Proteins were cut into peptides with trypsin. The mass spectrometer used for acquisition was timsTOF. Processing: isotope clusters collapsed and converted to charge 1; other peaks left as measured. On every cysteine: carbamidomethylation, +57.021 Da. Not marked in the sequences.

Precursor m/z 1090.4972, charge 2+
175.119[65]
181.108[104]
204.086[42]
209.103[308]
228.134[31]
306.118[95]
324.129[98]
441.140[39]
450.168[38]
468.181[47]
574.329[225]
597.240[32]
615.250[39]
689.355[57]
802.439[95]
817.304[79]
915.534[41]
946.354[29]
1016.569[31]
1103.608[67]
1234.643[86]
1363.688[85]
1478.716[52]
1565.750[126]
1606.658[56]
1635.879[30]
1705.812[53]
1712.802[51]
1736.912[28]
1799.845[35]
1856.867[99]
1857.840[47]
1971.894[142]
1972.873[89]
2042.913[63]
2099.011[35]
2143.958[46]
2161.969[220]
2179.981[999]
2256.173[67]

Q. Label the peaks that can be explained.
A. 175.119 (y1), 574.329 (y5), 689.355 (y6), 802.439 (y7), 915.534 (y8), 1016.569 (y9), 1103.608 (y10), 1234.643 (y11), 1363.688 (y12), 1478.716 (y13), 1565.750 (y14), 1712.802 (y15), 1799.845 (y16), 1856.867 (y17), 1971.894 (y18), 2042.913 (y19), 209.103 (b2), 324.129 (b3), 468.181 (b5), 615.250 (b6), 817.304 (b8), 946.354 (b9), 1606.658 (b15), 306.118 (b3-H2O), 450.168 (b5-H2O), 597.240 (b6-H2O), 181.108 (a2), 2179.981 (precursor), 228.134 (int. NL)

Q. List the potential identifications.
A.
1. HADGSFSDEMSTILDNLATR | 0.99

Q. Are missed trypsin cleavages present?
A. No.

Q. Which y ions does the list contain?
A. y1, y5, y6, y7, y8, y9, y10, y11, y12, y13, y14, y15, y16, y17, y18 and y19.

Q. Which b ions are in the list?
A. b2, b3, b5, b6, b8, b9 and b15.